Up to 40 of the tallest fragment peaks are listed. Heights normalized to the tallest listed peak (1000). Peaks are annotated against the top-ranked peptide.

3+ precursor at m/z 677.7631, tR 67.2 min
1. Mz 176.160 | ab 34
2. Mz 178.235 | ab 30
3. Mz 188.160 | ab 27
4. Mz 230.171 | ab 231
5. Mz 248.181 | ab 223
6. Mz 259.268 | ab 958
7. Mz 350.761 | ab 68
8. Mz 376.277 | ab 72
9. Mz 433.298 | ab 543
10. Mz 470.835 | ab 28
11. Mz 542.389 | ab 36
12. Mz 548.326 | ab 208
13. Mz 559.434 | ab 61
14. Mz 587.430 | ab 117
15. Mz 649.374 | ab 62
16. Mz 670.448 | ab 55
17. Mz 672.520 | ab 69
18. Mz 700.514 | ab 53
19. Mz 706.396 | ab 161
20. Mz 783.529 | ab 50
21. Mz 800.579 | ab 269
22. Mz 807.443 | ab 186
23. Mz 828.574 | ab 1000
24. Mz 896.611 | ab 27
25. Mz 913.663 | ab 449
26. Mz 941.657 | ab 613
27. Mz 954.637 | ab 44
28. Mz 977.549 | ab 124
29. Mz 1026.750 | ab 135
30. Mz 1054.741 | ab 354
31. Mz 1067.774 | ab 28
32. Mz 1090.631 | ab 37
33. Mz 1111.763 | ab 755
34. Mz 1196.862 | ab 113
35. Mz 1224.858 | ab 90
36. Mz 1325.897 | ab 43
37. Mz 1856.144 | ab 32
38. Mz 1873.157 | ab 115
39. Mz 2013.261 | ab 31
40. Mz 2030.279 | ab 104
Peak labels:
376.277  y1
433.298  y2
548.326  y3
649.374  y4
706.396  y5
807.443  y6
977.549  y8
1090.631  y9
587.430  b1
700.514  b2
350.761  b2²⁺
828.574  b3
941.657  b4
1054.741  b5
1111.763  b6
1224.858  b7
1325.897  b8
559.434  a1
672.520  a2
800.579  a3
913.663  a4
1026.750  a5
230.171  whole tag
Proposed peptides:
- [TMT6plex]-K[TMT6plex]LQLIGITGTN[Deamidated]GK[TMT6plex] (confidence 0.99)
Elemental formula: C83[13C]12H166N19[15N]3O25
Calculated monoisotopic mass: 2030.2708 Da
Explained intensity: 75%
Cleavages seen: 12 of 12
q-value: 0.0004
Order taken from the database: none

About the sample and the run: Sample origin: Bacillus subtilis PY79. Sample conditions: strain: PY79; material: mature spores; extract: high pH reversed-phase peptide fraction; fraction: 8. The protein sample was treated with trypsin for digestion. Which instrument? Orbitrap Fusion.